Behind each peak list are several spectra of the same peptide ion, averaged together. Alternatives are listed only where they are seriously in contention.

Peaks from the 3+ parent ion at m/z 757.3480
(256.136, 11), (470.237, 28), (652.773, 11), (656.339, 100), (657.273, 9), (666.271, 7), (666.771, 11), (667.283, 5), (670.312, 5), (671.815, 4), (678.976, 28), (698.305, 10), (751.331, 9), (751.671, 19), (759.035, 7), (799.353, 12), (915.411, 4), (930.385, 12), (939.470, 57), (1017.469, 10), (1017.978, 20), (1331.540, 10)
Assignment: VPEEGWTMQDGTPWPGNNVR, 90%
Molecular formula: C99H144N28O32S
Calculated monoisotopic mass: 2269.0222 Da
Matched intensity: 67%
Fragment matches: 470.237: y8++, 656.339: y6, 670.312: a6, 698.305: b6, 751.331: parent-H2O+++, 751.671: parent-H2O+++ M+1, 799.353: b7, 930.385: b8, 939.470: y8, 1331.540: b12

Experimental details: The sample was sourced from Zea mays. Fragmentation type: CID.